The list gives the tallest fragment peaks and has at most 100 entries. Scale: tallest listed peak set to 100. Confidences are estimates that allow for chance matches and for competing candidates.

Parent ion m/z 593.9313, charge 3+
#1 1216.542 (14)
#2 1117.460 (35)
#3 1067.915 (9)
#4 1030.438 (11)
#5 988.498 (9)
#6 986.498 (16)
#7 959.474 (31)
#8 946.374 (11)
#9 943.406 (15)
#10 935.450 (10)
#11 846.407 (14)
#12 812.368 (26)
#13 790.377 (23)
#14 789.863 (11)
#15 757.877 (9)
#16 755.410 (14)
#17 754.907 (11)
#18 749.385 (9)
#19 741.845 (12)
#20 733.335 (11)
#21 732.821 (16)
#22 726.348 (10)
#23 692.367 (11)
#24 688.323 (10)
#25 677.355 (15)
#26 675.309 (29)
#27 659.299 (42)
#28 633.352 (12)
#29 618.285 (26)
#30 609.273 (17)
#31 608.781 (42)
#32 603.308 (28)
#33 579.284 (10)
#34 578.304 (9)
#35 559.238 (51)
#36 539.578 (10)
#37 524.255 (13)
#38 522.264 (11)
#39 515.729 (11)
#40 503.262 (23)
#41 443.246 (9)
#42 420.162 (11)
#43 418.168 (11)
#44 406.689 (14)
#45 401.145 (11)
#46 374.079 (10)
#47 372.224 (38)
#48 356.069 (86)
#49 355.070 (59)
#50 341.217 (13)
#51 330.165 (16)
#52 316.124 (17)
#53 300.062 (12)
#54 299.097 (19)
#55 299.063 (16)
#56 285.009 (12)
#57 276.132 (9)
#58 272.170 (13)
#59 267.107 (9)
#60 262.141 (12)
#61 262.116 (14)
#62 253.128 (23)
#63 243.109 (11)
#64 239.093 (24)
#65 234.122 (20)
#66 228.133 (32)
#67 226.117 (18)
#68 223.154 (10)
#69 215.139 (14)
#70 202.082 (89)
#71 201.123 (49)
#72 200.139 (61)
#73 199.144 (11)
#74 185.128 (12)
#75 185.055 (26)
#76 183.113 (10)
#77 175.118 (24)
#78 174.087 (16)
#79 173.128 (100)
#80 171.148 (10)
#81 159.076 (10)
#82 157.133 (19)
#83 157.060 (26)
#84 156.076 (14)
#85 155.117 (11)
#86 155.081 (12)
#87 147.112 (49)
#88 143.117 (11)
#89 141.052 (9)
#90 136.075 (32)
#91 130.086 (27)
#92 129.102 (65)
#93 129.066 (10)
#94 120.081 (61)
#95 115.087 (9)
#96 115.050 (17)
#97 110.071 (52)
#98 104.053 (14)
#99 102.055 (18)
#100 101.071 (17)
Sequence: SNNFTVSSMHGDMPQK (0.99)
Modified residues: none | Molecular formula: C73H114N22O26S2 | Calculated monoisotopic mass: 1778.7716 Da | Explained intensity: 40% | Backbone bonds with an ion: 13 of 15 | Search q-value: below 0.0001 | Order not shown by the fragments: S1-N2, P14-Q15
Peaks accounted for: 147.112 -> y1, 372.224 -> y3, 503.262 -> y4, 618.285 -> y5, 675.309 -> y6, 812.368 -> y7, 406.689 -> y7 2+, 943.406 -> y8, 1030.438 -> y9, 515.729 -> y9 2+, 1117.460 -> y10, 559.238 -> y10 2+, 1216.542 -> y11, 608.781 -> y11 2+, 659.299 -> y12 2+, 732.821 -> y13 2+, 789.863 -> y14 2+, 202.082 -> b2, 316.124 -> b3, 129.102 -> y1-H2O, 130.086 -> y1-NH3, 185.055 -> b2-NH3, 299.097 -> b3-NH3, 174.087 -> a2, 401.145 -> int(GDMP), 101.071 -> Imm-Q, 104.053 -> Imm-M, 110.071 -> Imm-H, 120.081 -> Imm-F

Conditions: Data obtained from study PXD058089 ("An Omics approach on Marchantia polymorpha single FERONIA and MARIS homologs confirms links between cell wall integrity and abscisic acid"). The sample material stems from Marchantia polymorpha. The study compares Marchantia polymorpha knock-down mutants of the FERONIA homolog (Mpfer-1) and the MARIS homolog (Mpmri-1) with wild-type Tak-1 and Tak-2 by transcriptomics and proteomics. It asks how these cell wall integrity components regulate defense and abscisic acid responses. Cleavage enzyme: trypsin. Tandem mass spectra were obtained on Q Exactive Plus by means of HCD fragmentation.